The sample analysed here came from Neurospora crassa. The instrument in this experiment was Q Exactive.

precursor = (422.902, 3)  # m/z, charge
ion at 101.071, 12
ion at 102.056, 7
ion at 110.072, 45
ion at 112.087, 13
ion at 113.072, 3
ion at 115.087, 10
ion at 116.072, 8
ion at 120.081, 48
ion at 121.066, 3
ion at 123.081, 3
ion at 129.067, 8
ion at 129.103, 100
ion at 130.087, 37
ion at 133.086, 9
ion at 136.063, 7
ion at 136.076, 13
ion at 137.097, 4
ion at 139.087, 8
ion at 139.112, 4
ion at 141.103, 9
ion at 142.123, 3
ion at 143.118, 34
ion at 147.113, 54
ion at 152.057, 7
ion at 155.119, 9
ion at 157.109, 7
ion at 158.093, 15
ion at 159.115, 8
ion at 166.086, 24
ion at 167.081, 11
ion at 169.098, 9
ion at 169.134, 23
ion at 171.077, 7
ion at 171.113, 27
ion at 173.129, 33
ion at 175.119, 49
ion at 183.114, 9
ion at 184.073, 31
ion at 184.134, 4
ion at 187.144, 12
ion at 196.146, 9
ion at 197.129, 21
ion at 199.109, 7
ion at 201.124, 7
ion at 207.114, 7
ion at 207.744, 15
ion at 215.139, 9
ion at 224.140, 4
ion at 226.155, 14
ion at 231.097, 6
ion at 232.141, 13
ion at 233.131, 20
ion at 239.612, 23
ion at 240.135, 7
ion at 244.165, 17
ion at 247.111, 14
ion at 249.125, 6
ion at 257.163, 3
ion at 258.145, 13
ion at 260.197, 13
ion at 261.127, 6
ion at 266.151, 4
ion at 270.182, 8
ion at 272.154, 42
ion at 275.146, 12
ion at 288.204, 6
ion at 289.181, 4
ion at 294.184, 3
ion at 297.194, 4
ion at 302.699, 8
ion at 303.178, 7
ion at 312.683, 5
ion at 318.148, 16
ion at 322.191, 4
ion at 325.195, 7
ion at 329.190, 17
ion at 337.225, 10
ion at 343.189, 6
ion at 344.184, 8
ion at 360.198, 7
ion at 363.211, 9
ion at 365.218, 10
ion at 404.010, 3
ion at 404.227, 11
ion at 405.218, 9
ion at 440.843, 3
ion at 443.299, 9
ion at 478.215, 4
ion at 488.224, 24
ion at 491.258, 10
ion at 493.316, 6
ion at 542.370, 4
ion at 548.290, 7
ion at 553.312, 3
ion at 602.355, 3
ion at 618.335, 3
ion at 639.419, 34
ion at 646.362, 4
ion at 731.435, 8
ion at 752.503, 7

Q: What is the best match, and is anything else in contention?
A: VAVM[Oxidation]LPVS[Phospho]VKK (secure)

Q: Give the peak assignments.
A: 129.10: y1-H2O, 130.09: y1-NH3, 143.12: a2, 147.11: y1, 171.11: b2, 270.18: b3, 360.20: y6-H2O(2+), 443.30: y4-H3PO4, 542.37: y5-H3PO4, 639.42: y6-H3PO4, 752.50: y7-H3PO4

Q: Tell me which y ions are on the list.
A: y1.